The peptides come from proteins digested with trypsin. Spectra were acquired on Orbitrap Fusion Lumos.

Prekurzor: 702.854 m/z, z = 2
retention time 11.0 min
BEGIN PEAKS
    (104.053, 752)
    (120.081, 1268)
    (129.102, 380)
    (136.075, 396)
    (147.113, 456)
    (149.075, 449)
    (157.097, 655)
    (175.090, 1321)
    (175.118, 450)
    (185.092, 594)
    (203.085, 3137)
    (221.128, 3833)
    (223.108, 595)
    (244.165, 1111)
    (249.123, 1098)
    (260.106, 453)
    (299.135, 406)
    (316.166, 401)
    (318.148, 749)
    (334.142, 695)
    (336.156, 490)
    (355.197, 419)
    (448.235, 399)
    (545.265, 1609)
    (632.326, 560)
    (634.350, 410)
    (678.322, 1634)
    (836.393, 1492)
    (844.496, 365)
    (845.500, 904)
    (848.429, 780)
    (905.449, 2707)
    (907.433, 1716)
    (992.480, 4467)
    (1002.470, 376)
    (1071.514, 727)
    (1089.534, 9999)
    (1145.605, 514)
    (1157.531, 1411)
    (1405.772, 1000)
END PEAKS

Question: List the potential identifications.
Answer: MAIPSGGLTEIC(cam)R (firm)

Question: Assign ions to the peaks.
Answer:
ion	m/z
immonium M	104.053
int. PS-CO	157.097
a2	175.090
y1	175.118
int. PS	185.092
b2	203.085
int. PSGG	299.135
b3	316.166
int. IPSG	355.197
y3	448.235
y10++	545.265
y5	678.322
y7	848.429
y8	905.449
y9	992.480
y10-H2O	1071.514
y10	1089.534

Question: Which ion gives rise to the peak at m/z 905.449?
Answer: The annotation at m/z 905.449 is y8, which stands for the last 8 residues (GGLTEICR), charge 1+.

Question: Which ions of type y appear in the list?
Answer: y1, y3, y5, y7, y8, y9 and y10.

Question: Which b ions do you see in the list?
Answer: b2 and b3.

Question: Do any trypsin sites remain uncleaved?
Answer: The peptide contains none.